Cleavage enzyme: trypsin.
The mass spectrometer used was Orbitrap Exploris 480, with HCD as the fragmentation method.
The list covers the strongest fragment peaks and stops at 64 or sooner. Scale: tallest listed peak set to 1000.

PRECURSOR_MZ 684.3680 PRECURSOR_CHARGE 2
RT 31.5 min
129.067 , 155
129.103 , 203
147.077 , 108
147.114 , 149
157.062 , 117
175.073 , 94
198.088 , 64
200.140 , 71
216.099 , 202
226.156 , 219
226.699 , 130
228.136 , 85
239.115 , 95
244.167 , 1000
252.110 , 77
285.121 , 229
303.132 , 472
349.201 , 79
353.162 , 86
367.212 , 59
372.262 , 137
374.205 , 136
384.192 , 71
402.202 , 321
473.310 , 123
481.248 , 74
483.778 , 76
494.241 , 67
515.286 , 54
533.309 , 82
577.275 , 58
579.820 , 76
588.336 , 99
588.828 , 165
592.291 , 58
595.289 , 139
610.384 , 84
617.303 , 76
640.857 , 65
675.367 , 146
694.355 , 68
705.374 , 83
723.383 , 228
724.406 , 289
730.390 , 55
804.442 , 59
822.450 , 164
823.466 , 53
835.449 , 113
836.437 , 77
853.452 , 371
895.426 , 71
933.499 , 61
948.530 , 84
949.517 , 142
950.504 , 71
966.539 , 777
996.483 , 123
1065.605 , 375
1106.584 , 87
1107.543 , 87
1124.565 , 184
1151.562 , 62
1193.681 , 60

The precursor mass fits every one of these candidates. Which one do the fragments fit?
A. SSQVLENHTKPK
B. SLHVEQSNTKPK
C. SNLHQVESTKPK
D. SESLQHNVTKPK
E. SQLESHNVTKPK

(A)
Series b and y, matched ions: 19 for A, 9 for B, 8 for C, 9 for D and 10 for E.

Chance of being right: 0.99
Ions assigned:
y1-18: 129.103
a2: 147.077
y1: 147.114
b2-18: 157.062
b2: 175.073
internal SQ-18: 198.088
internal QV-28: 200.140
internal SQ: 216.099
y2-18: 226.156
internal QV: 228.136
internal HT: 239.115
y2: 244.167
internal NH: 252.110
b3-18: 285.121
b3: 303.132
internal HTK-18: 349.201
internal HTK: 367.212
y3: 372.262
a4: 374.205
b4-18: 384.192
b4: 402.202
y4: 473.310
y8^2: 483.778
internal LENH: 494.241
b5: 515.286
y9^2: 533.309
y10-18^2: 588.336
y10-17^2: 588.828
y11^2: 640.857
parent-18^2: 675.367
y6: 724.406
y7-18: 835.449
y7-17: 836.437
y7: 853.452
b8: 895.426
y8-18: 948.530
y8-17: 949.517
y8: 966.539
b9: 996.483
y9: 1065.605
b10-17: 1107.543
b10: 1124.565
y10: 1193.681